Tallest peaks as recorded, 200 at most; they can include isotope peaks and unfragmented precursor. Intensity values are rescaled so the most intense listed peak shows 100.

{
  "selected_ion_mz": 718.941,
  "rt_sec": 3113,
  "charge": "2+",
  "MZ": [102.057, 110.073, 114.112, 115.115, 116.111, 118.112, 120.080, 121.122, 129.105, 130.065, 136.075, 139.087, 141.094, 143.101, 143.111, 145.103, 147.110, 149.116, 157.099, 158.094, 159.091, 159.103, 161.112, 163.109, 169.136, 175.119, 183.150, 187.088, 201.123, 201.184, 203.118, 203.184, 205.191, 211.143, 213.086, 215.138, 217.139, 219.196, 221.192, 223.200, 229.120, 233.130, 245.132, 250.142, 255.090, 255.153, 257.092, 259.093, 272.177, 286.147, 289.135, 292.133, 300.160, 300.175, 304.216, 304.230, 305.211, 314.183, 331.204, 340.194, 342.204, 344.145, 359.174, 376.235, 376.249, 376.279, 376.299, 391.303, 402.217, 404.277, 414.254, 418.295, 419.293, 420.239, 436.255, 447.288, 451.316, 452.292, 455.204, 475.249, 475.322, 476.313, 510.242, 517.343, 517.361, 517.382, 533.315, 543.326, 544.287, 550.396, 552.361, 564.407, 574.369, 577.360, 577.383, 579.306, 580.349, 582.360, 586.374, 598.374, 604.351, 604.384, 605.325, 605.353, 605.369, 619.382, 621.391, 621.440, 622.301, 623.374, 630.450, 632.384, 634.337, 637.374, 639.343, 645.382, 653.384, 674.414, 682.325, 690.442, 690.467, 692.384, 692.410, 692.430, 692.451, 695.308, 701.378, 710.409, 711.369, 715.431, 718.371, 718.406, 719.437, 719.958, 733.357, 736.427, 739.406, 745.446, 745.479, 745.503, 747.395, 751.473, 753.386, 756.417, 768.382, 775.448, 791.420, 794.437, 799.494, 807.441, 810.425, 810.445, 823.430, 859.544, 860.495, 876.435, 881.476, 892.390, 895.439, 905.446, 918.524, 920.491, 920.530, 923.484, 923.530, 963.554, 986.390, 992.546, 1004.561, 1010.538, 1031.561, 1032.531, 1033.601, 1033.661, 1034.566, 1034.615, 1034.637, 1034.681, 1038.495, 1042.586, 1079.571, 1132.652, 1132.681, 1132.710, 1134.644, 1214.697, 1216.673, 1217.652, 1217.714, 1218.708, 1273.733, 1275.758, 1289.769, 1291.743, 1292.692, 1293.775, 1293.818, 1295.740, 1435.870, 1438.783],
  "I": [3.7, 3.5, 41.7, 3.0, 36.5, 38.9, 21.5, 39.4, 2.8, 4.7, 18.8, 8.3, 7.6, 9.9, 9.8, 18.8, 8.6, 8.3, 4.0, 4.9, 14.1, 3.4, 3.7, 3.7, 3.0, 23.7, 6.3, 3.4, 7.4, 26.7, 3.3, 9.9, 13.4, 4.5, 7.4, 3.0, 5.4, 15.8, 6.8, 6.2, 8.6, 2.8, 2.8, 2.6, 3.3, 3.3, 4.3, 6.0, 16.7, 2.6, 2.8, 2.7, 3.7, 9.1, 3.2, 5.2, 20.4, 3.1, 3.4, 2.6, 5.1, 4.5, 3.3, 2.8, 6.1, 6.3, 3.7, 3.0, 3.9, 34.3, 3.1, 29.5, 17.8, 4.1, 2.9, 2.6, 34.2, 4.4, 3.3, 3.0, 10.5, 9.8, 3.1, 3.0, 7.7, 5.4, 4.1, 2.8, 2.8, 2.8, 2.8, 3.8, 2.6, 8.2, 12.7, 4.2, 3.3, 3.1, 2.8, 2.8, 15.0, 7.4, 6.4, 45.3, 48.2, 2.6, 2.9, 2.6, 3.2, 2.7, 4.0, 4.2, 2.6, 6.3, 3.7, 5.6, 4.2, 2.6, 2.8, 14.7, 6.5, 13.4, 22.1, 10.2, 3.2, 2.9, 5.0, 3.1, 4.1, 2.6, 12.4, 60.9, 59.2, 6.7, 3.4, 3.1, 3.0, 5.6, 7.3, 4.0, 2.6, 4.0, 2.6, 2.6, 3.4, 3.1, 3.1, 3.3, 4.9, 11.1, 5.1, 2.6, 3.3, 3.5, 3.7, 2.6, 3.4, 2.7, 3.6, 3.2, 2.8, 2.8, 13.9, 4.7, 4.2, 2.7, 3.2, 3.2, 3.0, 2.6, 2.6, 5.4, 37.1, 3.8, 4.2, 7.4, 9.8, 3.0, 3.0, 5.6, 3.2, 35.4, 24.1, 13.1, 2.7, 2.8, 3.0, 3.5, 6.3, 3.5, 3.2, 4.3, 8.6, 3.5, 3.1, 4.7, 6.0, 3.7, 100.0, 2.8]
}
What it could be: {"[+304.2054]-VLLDIFTGVR": "99%"}
Formula: C60[13C]7H113N16[15N]O17 | Monoisotopic mass: 1435.8706 Da | Source protein: DNA ligase (LIG3, A0ABI7YAX6) | Stretches of unproven order: I5-T7, G8-V9
Labelled peaks: y1 175.12, y3 331.20, y6 692.41, y7 807.44, y8 920.53, y9 1033.60, b1 404.28, b2 517.36, b3 630.45, b4 745.48, y1-17 158.09, y3-17 314.18, y4-18 414.25, a1 376.28, whole tag 305.21, reporter 114.11, reporter 115.12, reporter 116.11, reporter 118.11, reporter 121.12

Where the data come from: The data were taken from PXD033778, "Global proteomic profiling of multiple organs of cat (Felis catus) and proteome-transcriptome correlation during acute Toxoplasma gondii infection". The sample was sourced from Felis catus. Recorded for this sample: time: 7 days post-infection. The peptides come from proteins digested with trypsin. The mass spectrometer used for acquisition was TripleTOF 5600.